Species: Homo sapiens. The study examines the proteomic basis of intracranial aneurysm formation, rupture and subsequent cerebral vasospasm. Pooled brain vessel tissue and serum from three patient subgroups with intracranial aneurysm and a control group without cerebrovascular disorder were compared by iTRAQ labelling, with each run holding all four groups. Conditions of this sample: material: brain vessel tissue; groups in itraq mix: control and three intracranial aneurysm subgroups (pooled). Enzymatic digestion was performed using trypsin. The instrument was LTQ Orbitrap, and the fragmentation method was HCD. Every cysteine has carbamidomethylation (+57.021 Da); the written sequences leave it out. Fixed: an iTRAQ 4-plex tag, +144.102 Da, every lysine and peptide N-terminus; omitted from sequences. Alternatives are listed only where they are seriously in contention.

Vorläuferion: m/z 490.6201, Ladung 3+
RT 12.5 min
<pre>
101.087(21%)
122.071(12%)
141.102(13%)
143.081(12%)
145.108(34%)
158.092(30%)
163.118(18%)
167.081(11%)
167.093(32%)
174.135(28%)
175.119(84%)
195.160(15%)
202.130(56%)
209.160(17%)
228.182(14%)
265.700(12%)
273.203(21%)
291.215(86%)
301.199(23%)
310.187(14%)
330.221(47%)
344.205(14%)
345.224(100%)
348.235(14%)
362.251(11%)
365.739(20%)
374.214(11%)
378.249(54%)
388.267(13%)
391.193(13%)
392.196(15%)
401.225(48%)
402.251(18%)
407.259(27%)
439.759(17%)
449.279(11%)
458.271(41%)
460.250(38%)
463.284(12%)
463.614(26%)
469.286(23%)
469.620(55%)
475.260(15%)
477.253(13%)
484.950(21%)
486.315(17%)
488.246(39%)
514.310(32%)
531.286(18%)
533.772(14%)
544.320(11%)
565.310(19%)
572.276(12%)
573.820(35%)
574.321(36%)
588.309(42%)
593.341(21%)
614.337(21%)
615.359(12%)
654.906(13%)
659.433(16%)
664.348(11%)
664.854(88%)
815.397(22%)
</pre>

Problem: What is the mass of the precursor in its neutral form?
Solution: 1468.838 Da; that is (m/z − 1.00728) times 3.

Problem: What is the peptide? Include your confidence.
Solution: KLEAM(+15.99)TNSK (almost certain)

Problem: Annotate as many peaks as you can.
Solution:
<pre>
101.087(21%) none
122.071(12%) none
141.102(13%) none
143.081(12%) none
145.108(34%) none
158.092(30%) none
163.118(18%) none
167.081(11%) none
167.093(32%) none
174.135(28%) none
175.119(84%) none
195.160(15%) none
202.130(56%) none
209.160(17%) b1++
228.182(14%) none
265.700(12%) b2++
273.203(21%) y1-H2O
291.215(86%) y1
301.199(23%) none
310.187(14%) none
330.221(47%) b3++
344.205(14%) none
345.224(100%) none
348.235(14%) none
362.251(11%) none
365.739(20%) b4++
374.214(11%) none
378.249(54%) y2
388.267(13%) none
391.193(13%) none
392.196(15%) none
401.225(48%) none
402.251(18%) none
407.259(27%) none
439.759(17%) none
449.279(11%) none
458.271(41%) none
460.250(38%) none
463.284(12%) none
463.614(26%) none
469.286(23%) p-CH4SO+++
469.620(55%) none
475.260(15%) y3-NH3
477.253(13%) none
484.950(21%) p-NH3+++
486.315(17%) none
488.246(39%) none
514.310(32%) none
531.286(18%) none
533.772(14%) none
544.320(11%) none
565.310(19%) none
572.276(12%) none
573.820(35%) none
574.321(36%) none
588.309(42%) none
593.341(21%) y4
614.337(21%) none
615.359(12%) none
654.906(13%) none
659.433(16%) b3
664.348(11%) none
664.854(88%) none
815.397(22%) none
</pre>